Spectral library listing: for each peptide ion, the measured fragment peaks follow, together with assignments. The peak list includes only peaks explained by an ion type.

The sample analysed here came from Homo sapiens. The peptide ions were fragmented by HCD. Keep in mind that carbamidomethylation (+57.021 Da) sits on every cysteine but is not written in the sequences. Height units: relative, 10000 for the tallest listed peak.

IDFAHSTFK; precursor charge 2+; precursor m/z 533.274
	110.0722   3481 (immonium H)
	120.0817   10000 (immonium F)
	129.1032   3831 (y1-H2O)
	130.0872   3203 (y1-NH3)
	147.1136   3354 (y1)
	201.1246   4199 (a2)
	207.0883   706 (internal HS-H2O)
	209.1048   1676 (internal AH)
	225.0994   1763 (internal HS)
	229.1197   5195 (b2)
	235.1090   2202 (internal DF-CO)
	263.1042   1422 (internal DF)
	276.1723   712 (y2-H2O)
	294.1839   1533 (y2)
	296.1365   388 (internal AHS)
	301.1603   849 (y5-H2O 2+)
	310.1656   3535 (y5 2+)
	345.6835   1794 (y6 2+)
	376.1895   1305 (b3)
	395.2327   2008 (y3)
	410.2127   750 (y7-H2O 2+)
	419.2182   2981 (y7 2+)
	443.2067   1309 (internal FAHS)
	464.2534   939 (y4-H2O)
	471.2006   1719 (internal DFAH)
	473.2157   985 (internal HSTF)
	476.7343   3259 (y8 2+)
	482.2646   6499 (y4)
	556.2927   747 (a5)
	584.2907   797 (b5)
	601.3119   2356 (y5-H2O)
	619.3235   6509 (y5)
	690.3618   5625 (y6)
	754.3560   393 (b7-H2O)
	837.4304   5806 (y7)
	934.4496   1092 (y8-H2O)
	952.4584   5747 (y8)
Estimated confidence: firm

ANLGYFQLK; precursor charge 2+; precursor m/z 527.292
	120.0813   7441 (immonium F)
	129.1024   2527 (y1-H2O)
	130.0864   1028 (y1-NH3)
	136.0758   3276 (immonium Y)
	147.1132   690 (y1)
	169.0609   2195 (b2-NH3)
	186.0876   10000 (b2)
	260.1974   1016 (y2)
	276.1352   1126 (internal FQ)
	339.1675   1245 (b4-NH3)
	370.2468   584 (y3-H2O)
	388.2563   662 (y3)
	535.3271   2903 (y4)
	698.3879   3821 (y5)
	755.4071   8066 (y6)
	868.4872   4319 (y7)
Estimated confidence: firm